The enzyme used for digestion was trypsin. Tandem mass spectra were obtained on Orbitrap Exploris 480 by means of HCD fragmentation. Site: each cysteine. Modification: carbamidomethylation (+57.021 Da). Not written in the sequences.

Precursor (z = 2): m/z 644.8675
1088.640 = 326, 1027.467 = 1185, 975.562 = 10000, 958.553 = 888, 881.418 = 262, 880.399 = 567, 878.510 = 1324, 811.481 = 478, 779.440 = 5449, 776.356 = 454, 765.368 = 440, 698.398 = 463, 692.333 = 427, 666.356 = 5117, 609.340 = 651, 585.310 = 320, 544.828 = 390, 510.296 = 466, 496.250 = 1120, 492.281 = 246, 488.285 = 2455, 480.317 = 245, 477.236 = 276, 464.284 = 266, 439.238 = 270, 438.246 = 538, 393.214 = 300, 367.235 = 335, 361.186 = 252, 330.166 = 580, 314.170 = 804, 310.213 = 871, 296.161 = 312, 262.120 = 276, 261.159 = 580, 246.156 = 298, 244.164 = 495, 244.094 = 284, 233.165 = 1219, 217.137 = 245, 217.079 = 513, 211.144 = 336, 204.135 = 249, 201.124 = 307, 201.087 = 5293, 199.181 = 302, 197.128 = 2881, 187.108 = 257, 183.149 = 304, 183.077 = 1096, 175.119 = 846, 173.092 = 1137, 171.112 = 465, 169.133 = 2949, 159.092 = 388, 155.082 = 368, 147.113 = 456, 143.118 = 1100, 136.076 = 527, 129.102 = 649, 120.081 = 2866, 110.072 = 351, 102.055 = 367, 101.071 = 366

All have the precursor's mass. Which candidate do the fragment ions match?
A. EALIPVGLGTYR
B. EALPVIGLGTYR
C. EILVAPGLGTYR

(B)

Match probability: 0.99
What each peak is:
175.119  y1 +R
496.250  y4 +GTY
609.340  y5 +L
666.356  y6 +G
779.440  y7 +I
878.510  y8 +V
975.562  y9 +P
488.285  y9^2
1088.640  y10 +L
544.828  y10^2
201.087  b2 +EA
314.170  b3 +L
510.296  b5 +PV
183.077  b2-18
296.161  b3-18
393.214  b4-18
492.281  b5-18
102.055  a1
173.092  a2
143.118  int(IG-28)
169.133  int(PV-28)
171.112  int(IG)
183.149  int(LP-28)
197.128  int(PV)
211.144  int(LP)
310.213  int(LPV)
367.235  int(PVIG)
480.317  int(PVIGL)
136.076  imm. Y